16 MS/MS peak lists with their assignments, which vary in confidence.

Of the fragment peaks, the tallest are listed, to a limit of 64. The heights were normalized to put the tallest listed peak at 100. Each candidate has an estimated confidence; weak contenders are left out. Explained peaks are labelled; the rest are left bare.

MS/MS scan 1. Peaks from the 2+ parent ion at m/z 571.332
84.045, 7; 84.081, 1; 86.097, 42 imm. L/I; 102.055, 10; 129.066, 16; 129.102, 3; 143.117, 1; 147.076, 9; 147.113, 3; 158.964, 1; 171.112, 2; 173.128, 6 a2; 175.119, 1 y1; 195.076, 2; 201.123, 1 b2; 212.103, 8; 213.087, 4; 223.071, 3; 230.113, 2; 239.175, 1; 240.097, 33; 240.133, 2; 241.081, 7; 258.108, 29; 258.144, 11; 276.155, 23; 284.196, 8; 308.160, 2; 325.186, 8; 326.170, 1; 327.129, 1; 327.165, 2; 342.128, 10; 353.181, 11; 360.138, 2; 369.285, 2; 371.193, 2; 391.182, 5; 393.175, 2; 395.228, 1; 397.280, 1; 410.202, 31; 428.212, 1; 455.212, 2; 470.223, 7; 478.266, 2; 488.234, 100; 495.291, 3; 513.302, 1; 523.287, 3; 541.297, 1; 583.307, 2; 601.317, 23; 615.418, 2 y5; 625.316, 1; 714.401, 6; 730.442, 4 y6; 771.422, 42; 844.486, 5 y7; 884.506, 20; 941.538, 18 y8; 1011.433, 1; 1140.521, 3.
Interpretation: SLPNDTLIIR (0.90)
Chemical formula: C50H88N14O16; Protein: Uncharacterized protein (NVIE_016730, A0A060HR06); Location: 62-71; Precursor neutral mass: 1140.649 Da; Stretches of unproven order: S1-L2, T6-I9

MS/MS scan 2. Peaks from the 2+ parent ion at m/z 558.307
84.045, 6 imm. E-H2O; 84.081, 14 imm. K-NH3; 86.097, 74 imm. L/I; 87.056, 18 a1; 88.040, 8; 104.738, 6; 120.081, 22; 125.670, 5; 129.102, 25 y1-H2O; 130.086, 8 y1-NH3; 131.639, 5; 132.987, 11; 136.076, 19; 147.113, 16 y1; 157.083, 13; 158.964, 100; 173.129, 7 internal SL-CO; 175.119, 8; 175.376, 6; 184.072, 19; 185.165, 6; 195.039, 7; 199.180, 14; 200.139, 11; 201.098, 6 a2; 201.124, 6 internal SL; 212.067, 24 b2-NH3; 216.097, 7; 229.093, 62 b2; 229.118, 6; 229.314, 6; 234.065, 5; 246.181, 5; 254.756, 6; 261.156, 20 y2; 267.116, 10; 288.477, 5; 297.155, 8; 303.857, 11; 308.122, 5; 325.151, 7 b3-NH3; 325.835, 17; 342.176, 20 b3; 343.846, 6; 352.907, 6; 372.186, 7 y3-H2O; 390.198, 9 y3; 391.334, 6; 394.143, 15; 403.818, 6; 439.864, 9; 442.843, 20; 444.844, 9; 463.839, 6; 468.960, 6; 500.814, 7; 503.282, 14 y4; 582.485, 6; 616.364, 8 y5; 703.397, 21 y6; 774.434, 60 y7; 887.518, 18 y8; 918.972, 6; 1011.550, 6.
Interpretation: NNLASLLENK (0.99)
Chemical formula: C47H82N14O17; Protein: Uncharacterized protein (NVIE_008720, A0A060HEJ8); Location: 116-125; Precursor neutral mass: 1114.599 Da; Stretches of unproven order: none

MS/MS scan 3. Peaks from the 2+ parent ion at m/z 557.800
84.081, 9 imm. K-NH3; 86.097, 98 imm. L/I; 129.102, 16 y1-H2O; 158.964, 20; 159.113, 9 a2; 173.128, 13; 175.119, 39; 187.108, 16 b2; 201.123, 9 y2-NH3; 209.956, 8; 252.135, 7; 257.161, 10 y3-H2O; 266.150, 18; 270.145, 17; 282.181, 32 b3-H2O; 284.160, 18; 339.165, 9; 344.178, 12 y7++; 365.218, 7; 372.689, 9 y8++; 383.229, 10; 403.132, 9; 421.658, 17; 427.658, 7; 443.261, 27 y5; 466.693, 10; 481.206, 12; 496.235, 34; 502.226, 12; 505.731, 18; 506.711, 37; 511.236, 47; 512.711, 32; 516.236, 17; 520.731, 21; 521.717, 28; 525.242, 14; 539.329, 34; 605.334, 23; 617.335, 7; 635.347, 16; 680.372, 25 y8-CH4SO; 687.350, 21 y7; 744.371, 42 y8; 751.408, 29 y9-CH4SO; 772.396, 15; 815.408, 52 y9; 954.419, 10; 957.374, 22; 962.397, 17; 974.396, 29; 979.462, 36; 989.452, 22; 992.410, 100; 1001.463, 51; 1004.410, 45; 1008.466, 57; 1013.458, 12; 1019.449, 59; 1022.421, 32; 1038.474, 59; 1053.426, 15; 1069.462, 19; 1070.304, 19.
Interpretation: VSIAGPM[Oxidation]PAGAK (0.90)
Chemical formula: C48H83N13O15S; Protein: SCP domain-containing protein (NVIE_024460, A0A060HTA5); Location: 166-177; Precursor neutral mass: 1113.585 Da; Stretches of unproven order: V1-S2, P6-M7, P8-K12

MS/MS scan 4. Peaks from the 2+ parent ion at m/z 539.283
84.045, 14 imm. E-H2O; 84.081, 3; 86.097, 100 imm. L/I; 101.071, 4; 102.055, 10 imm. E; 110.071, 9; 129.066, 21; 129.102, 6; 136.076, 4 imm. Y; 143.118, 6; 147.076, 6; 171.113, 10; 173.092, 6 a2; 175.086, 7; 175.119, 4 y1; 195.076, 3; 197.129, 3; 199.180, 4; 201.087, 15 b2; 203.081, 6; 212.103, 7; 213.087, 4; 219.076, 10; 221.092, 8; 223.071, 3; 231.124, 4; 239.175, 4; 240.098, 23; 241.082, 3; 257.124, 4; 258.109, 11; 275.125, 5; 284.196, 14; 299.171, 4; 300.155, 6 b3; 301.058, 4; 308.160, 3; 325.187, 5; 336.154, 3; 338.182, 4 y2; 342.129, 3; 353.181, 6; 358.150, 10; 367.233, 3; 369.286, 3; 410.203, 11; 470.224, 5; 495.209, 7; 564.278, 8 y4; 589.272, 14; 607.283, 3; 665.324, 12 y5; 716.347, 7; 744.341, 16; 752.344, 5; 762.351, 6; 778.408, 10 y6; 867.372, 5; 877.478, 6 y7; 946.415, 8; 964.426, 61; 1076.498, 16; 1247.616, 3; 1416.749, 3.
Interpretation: AEVITPEYR (0.99)
Chemical formula: C48H76N12O16; Protein: TPM domain-containing protein (NVIE_017510, A0A060HHE5); Location: 49-57; Precursor neutral mass: 1076.551 Da; Stretches of unproven order: A1-E2, P6-E7

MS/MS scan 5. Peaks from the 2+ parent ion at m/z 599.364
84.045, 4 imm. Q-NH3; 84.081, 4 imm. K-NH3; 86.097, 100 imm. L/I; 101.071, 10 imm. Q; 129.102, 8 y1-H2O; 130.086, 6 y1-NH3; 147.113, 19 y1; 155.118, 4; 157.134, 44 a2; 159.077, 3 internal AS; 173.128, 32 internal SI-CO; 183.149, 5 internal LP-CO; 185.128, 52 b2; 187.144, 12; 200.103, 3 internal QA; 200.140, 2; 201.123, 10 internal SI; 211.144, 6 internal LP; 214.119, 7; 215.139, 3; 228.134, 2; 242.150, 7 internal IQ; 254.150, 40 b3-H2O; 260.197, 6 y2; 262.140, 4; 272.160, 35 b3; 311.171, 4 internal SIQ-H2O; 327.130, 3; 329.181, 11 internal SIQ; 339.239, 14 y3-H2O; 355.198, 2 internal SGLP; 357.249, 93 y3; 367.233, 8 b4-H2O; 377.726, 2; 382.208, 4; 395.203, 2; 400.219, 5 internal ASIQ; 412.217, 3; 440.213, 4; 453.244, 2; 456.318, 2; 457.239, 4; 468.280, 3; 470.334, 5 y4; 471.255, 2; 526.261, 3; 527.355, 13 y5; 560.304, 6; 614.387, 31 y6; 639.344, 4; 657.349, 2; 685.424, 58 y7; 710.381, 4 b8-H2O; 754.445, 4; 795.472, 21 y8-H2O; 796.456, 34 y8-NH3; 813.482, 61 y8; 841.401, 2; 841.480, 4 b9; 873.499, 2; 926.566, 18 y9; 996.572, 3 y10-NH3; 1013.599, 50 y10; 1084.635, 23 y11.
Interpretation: IASIQASGLPLK (0.99)
Chemical formula: C54H96N14O16; Protein: 40-residue YVTN family beta-propeller repeat protein (NVIE_012200, A0A060HIV7); Location: 89-100; Precursor neutral mass: 1196.713 Da; Stretches of unproven order: none

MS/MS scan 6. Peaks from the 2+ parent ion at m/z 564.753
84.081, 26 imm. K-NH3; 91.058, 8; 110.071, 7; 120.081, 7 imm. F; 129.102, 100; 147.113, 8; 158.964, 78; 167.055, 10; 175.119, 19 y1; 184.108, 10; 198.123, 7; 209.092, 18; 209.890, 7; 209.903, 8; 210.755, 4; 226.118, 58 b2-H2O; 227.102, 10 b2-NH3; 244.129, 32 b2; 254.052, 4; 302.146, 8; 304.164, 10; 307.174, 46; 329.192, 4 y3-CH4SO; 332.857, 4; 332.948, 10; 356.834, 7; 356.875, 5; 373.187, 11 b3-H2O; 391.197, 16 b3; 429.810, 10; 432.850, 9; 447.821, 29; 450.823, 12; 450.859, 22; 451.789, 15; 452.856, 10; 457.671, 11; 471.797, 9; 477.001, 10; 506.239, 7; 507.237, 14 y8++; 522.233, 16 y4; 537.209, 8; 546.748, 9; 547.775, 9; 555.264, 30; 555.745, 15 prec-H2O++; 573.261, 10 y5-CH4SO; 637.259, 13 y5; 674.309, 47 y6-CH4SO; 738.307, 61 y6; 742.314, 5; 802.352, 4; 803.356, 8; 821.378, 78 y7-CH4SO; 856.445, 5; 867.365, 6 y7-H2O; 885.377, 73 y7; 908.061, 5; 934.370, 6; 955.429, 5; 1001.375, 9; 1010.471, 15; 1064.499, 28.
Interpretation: DKFTDEM[Oxidation]AR (0.99)
Chemical formula: C46H73N13O18S; Protein: Probable cytosol aminopeptidase (pepA, A0A060HHF3); Location: 83-91; Precursor neutral mass: 1127.491 Da; Stretches of unproven order: E6-A8

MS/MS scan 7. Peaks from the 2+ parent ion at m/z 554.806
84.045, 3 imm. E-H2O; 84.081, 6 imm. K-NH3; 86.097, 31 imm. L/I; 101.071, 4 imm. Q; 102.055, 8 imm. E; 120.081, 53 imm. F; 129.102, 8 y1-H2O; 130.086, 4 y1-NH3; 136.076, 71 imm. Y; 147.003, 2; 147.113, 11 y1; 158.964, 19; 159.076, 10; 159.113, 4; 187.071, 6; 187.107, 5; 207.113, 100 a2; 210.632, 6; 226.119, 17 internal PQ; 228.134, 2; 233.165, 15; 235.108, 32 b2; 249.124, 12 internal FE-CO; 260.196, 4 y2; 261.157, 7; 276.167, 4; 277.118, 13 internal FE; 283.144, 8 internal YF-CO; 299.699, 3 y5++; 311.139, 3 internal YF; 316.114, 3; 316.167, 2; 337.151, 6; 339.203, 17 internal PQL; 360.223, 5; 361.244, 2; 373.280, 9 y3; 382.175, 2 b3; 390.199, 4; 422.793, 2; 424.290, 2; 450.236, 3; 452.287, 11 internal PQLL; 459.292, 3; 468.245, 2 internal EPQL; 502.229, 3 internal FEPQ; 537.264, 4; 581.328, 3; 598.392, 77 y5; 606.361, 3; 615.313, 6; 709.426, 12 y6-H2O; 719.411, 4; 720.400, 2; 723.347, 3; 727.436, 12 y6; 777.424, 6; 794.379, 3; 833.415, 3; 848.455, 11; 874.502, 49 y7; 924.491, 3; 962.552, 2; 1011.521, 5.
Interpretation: AYFEPQLLK (0.99)
Chemical formula: C54H81N11O14; Protein: Uncharacterized protein (NVIE_029750, A0A060HL58); Location: 17-25; Precursor neutral mass: 1107.597 Da; Stretches of unproven order: A1-Y2, P5-Q6

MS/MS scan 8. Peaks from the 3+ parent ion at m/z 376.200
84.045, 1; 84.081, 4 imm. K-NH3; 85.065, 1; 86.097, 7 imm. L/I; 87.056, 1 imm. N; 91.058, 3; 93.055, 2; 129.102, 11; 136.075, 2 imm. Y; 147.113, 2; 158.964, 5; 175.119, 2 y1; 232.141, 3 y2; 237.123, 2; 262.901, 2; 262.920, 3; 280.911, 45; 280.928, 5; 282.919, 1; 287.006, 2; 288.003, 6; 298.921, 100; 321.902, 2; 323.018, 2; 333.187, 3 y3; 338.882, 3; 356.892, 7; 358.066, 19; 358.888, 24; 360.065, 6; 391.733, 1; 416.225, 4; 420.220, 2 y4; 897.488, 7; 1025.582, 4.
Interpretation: IKTYSNSTGR (0.90)
Chemical formula: C47H79N15O17; Protein: Uncharacterized protein (NVIE_006430, A0A060HNT0); Location: 214-223; Precursor neutral mass: 1125.578 Da; Stretches of unproven order: I1-N6

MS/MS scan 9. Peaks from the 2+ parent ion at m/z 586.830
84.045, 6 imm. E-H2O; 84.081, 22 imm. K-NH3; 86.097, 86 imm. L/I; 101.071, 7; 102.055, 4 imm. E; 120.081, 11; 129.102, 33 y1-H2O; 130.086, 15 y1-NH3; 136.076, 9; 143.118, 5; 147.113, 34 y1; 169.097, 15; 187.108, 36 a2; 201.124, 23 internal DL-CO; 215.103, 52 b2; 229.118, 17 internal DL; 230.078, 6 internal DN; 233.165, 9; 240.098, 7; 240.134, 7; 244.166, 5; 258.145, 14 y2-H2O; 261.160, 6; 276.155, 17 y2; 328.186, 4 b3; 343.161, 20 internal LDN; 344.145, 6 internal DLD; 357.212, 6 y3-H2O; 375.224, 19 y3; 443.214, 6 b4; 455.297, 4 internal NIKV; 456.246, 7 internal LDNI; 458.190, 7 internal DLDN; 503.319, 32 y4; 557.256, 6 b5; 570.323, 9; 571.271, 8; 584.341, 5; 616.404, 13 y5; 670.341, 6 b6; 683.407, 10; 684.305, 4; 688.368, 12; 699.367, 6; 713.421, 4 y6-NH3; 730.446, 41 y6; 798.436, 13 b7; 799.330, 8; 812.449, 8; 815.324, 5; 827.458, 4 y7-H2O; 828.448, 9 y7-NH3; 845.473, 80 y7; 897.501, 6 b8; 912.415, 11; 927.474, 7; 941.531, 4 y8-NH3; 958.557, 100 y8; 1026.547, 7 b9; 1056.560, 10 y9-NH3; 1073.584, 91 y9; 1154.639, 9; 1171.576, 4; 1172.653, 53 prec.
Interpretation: VDLDNIKVEK (0.75); alternatively VDIDNIKVEK (0.25)
Precursor neutral mass: 1171.645 Da

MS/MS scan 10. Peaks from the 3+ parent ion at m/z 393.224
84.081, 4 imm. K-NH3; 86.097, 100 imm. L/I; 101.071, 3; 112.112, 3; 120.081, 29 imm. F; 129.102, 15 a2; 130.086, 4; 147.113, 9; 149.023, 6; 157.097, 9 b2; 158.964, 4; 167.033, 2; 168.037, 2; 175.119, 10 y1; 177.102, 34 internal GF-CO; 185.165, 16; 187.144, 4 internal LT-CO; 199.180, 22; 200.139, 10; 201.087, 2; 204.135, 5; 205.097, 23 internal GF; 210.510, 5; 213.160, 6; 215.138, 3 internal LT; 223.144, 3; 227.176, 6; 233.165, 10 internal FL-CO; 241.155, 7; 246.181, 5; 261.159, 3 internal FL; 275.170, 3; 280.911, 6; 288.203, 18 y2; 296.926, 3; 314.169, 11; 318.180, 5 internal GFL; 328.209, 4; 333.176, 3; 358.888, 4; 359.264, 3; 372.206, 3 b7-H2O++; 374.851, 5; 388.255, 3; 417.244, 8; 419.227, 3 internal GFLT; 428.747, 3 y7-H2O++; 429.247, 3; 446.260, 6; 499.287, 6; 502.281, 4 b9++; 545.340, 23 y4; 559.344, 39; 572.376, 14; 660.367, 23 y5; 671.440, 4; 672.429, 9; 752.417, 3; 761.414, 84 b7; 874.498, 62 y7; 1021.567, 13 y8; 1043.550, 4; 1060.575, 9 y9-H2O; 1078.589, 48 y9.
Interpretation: VGFLTDKELR (0.99)
Chemical formula: C53H88N14O16; Protein: Small ribosomal subunit protein uS13 (rps13p, A0A060HPB0); Location: 53-62; Precursor neutral mass: 1176.650 Da; Stretches of unproven order: L4-T5

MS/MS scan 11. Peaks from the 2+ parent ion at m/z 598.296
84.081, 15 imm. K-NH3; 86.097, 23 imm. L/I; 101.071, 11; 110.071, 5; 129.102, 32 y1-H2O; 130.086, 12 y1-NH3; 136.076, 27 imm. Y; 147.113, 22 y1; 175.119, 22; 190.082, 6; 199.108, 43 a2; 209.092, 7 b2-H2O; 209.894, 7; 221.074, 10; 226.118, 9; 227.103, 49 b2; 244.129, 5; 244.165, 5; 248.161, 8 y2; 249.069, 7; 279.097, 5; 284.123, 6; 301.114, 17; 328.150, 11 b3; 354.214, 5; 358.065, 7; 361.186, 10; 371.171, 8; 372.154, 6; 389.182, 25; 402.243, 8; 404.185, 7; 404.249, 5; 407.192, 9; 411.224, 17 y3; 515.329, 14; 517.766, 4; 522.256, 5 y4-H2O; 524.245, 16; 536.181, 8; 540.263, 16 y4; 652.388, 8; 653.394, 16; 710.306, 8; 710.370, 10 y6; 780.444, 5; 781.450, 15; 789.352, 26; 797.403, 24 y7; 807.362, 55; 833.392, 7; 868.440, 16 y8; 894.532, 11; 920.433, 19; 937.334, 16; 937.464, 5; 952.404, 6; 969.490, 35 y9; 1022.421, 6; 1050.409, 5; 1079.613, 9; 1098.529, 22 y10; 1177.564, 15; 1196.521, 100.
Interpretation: PETASGIEYTK (0.99)
Chemical formula: C52H82N12O20; Protein: A-type ATP synthase subunit B (atpB, A0A060HSU8); Location: 2-12; Precursor neutral mass: 1194.577 Da; Stretches of unproven order: G6-I7

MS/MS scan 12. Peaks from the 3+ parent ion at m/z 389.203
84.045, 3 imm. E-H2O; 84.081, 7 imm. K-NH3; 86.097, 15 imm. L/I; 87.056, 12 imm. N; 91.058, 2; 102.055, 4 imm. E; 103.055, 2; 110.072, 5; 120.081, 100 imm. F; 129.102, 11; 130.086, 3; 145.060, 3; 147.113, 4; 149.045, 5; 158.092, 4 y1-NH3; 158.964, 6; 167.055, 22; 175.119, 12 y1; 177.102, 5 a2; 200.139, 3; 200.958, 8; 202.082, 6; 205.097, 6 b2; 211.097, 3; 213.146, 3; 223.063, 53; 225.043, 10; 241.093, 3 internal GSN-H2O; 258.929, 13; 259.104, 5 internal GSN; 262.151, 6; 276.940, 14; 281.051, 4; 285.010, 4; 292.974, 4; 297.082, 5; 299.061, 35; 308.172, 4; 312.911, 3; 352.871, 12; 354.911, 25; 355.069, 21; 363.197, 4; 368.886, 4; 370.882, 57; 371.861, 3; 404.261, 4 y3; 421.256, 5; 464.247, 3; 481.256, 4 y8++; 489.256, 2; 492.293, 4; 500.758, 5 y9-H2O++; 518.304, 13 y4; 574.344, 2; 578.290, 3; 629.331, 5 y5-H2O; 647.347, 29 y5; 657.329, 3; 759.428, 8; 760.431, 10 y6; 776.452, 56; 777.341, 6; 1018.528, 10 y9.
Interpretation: FGSNIENTKR (0.99)
Chemical formula: C49H80N16O17; Protein: Uncharacterized protein (NVIE_010770, A0A060HF91); Location: 138-147; Precursor neutral mass: 1164.587 Da; Stretches of unproven order: S3-N4, T8-K9

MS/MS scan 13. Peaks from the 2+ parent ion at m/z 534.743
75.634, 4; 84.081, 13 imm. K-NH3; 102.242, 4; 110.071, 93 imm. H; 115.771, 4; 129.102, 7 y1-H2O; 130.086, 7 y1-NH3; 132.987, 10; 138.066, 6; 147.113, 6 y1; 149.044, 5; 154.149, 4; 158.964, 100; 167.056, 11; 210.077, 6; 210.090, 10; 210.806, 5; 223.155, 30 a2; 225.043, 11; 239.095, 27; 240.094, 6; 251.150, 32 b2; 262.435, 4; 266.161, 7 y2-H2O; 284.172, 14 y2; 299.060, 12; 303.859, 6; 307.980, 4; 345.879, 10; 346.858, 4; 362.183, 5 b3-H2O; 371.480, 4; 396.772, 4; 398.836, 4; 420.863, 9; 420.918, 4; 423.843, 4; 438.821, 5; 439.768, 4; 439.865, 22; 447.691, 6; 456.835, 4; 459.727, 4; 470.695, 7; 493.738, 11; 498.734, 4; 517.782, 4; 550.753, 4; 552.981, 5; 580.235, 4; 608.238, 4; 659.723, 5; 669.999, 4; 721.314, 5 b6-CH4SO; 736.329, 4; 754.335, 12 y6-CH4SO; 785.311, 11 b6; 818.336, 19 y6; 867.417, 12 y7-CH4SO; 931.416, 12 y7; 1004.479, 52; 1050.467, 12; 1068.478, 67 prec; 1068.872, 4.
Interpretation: HLEEM[Oxidation]EHK (0.99)
Chemical formula: C44H69N13O16S; Protein: NADH-quinone oxidoreductase subunit L (nuoL, A0A060HJE3); Location: 490-497; Precursor neutral mass: 1067.471 Da; Stretches of unproven order: E3-E6

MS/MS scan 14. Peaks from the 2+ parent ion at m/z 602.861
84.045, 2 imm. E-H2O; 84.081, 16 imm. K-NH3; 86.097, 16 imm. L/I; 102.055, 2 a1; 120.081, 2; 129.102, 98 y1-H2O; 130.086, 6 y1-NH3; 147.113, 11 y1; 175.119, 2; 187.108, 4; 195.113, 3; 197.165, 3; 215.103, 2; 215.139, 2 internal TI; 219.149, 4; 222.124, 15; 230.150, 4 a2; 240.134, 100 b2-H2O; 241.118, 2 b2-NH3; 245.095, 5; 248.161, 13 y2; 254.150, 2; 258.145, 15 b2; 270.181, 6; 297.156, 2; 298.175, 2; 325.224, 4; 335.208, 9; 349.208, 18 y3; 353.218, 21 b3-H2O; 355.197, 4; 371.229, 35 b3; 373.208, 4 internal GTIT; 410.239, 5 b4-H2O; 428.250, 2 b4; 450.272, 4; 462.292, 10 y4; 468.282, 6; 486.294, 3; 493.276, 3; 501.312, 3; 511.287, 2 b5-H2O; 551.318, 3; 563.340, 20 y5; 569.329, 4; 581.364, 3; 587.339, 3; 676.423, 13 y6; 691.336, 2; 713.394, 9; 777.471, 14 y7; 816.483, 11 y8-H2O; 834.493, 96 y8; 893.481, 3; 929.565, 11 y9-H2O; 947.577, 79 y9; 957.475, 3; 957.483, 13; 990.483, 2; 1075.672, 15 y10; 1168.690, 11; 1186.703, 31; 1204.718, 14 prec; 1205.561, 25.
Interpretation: EKIGTITLTTK (0.99)
Chemical formula: C53H97N13O18; Protein: Uncharacterized protein (NVIE_016740, A0A060HS03); Location: 746-756; Precursor neutral mass: 1203.707 Da; Stretches of unproven order: none

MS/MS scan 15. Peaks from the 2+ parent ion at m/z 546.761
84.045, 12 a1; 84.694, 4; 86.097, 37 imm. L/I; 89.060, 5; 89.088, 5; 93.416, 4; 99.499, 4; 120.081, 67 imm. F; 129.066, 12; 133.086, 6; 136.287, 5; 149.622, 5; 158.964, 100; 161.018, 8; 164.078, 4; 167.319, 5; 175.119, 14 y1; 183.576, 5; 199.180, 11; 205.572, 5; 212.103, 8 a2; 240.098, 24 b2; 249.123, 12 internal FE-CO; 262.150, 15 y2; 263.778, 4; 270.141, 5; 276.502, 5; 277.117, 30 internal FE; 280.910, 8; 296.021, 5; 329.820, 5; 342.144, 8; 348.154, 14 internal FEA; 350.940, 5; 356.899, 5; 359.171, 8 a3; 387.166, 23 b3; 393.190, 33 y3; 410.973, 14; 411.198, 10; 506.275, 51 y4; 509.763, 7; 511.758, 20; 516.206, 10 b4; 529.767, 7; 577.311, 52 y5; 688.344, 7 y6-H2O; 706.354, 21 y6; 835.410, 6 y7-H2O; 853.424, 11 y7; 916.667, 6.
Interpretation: [Gln->pyro-Glu]-QQFEALMSR (0.99)
Chemical formula: C47H73N13O15S; Protein: Sulfurtransferase (NVIE_000340, A0A060HM05); Location: 90-98; Precursor neutral mass: 1091.507 Da; Stretches of unproven order: Q1-Q2

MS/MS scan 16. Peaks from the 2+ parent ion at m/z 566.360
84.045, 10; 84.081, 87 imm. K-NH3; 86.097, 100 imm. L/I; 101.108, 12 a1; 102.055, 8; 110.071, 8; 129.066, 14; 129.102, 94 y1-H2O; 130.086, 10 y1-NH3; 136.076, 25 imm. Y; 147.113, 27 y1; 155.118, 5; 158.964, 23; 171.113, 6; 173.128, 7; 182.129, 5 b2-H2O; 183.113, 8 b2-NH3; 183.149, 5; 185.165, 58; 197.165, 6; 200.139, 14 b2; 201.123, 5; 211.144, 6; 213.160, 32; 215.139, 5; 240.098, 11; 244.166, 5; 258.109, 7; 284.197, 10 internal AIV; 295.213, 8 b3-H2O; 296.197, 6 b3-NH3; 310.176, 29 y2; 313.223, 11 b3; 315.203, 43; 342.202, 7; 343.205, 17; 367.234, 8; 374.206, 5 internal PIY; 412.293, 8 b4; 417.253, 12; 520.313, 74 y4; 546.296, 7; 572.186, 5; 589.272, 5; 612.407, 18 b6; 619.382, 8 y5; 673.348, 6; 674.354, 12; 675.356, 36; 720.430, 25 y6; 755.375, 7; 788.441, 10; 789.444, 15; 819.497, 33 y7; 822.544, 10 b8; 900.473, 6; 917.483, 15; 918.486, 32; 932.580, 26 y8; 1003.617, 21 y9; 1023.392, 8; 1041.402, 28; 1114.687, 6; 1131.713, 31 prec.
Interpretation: KAIVTVPIYK (0.99)
Chemical formula: C55H94N12O13; Protein: histidine kinase (NVIE_026350, A0A060HK76); Location: 172-181; Precursor neutral mass: 1130.705 Da; Stretches of unproven order: P7-I8

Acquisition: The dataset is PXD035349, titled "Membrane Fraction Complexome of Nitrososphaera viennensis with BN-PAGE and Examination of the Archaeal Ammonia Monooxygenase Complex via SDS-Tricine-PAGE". The biological material was derived from Nitrososphaera viennensis EN76. The study characterises the membrane protein complexes of the ammonia-oxidizing archaeon Nitrososphaera viennensis to determine the subunit composition of the ammonia monooxygenase (AMO) complex. Membrane proteins from bioreactor-grown cells were separated by blue native PAGE, and gel bands were analysed by proteomics. The main AMO band was further resolved by SDS-Tricine-PAGE, and an AmoC band was digested with trypsin, chymotrypsin or GluC to distinguish AmoC homologs. Digestion was done with trypsin. Acquired on Q Exactive HF. Where isotope peaks gave a fragment's charge, it was converted to its singly charged m/z.